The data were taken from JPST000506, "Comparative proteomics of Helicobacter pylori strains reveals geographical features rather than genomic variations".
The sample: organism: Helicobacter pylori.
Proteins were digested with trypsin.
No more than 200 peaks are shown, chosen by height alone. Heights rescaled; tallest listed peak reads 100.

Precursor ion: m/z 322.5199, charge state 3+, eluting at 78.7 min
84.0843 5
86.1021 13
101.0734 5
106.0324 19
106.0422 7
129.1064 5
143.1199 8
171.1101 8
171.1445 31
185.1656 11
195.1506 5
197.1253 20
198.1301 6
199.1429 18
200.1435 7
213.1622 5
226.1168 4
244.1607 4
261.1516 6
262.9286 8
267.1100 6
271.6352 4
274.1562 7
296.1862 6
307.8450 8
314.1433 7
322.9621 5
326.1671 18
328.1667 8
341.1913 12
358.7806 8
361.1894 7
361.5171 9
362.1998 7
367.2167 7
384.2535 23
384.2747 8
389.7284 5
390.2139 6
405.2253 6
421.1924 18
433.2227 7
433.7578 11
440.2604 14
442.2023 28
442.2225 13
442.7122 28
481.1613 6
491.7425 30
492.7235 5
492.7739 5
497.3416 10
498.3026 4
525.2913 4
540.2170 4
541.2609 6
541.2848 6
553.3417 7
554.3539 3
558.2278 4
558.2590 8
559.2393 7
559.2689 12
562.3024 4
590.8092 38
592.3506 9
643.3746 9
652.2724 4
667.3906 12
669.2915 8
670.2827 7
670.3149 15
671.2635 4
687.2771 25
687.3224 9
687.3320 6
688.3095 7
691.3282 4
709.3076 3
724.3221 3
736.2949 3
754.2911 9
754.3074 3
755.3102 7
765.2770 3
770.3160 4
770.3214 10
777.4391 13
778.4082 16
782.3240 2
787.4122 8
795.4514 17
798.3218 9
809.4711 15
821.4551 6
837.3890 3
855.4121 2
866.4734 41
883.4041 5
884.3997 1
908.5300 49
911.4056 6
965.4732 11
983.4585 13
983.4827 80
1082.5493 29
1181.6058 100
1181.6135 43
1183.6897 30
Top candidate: VAQNIVH(+57.02)K, 0.20 / VAQNIVHK(+57.02), 0.15
These differ only in where the modification sits.
Neutral mass: 964.538 Da
Fragment annotation (best match): [(143.1199, "a2"), (171.1101, "b2"), (341.1913, "y2"), (440.2604, "y3"), (553.3417, "y4"), (667.3906, "y5"), (778.4082, "y6-17"), (795.4514, "y6"), (866.4734, "y7")]